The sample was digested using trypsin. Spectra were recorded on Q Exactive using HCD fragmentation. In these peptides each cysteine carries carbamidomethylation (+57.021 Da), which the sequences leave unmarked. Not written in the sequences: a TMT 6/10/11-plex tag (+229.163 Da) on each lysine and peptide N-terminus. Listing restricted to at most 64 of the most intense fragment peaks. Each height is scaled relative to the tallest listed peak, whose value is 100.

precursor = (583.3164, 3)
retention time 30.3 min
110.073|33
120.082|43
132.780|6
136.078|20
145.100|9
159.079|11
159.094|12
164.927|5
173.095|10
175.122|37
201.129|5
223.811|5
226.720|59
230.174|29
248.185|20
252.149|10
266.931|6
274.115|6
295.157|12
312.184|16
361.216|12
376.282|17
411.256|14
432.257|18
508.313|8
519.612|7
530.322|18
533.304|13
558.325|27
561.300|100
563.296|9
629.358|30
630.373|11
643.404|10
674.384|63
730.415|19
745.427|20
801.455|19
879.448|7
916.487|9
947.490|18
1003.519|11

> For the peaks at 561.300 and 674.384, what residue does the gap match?
The gap amounts to 113.084; the matching residue is leucine or isoleucine (L/I) at residue mass 113.084.

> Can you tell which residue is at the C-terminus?
Arginine, written R.

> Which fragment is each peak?
imm. H = 110.07; imm. F = 120.08; int. AT-CO = 145.10; int. AS = 159.08; int. AT = 173.10; y1+ = 175.12; whole tag = 230.17; y2-NH3+ = 295.16; y2+ = 312.18; b1+ = 361.22; y3+ = 411.26; b2+ = 432.26; a3+ = 533.30; y4+ = 558.33; b3+ = 561.30; y5+ = 629.36; b4+ = 674.38; y6+ = 730.42; b5+ = 745.43; y7+ = 801.46; y8+ = 916.49; b7+ = 947.49; y9+ = 1003.52

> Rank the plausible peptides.
MAEIASDATAFVHR
ID confidence: 99%
Could also be: nothing close

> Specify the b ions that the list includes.
b1, b2, b3, b4, b5 and b7.

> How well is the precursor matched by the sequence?
Theory gives m/z 583.3048; the error is then +19.9 ppm.

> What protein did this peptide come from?
Berberine bridge enzyme-like 16 (At2g34810, O64745), residues 420 to 433 (shared; other genes: 2).

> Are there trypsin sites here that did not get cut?
No site was missed.